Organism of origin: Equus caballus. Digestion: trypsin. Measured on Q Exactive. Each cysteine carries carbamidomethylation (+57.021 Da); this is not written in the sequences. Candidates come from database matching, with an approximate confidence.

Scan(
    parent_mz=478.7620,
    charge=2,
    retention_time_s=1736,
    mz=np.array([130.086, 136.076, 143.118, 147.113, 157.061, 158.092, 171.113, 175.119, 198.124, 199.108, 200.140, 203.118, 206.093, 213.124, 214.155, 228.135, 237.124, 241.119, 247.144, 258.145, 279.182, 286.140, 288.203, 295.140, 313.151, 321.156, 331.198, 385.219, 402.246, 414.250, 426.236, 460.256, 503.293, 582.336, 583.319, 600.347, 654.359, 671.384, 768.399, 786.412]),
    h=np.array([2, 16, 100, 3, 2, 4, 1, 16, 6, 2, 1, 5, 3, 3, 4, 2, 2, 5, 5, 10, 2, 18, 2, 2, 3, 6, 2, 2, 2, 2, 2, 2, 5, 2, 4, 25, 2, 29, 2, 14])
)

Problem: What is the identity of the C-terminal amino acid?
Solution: Arginine [R].

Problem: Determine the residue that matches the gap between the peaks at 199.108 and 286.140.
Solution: A residue mass of 87.032, that of serine (S), matches the observed gap of 87.032.

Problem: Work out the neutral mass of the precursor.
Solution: 955.509 Da, obtained as 2 × (m/z − 1.00728).

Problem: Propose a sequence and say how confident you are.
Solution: TPSAPASGIR, probability 99%

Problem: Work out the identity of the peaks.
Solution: 158.09 y1-NH3+ | 171.11 a2+ | 175.12 y1+ | 199.11 b2+ | 258.15 a3+ | 286.14 b3+ | 288.20 y2+ | 313.15 PASG internal | 414.25 y4-H2O+ | 426.24 PASGI internal | 503.29 y5+ | 582.34 y6-H2O+ | 583.32 y6-NH3+ | 600.35 y6+ | 654.36 y7-NH3+ | 671.38 y7+

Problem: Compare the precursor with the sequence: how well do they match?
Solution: The calculated m/z equals 478.7616; accordingly, the error equals +0.8 ppm.

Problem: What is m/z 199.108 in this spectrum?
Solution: m/z 199.108 represents b2+, namely the first 2 residues (TP), charge 1+.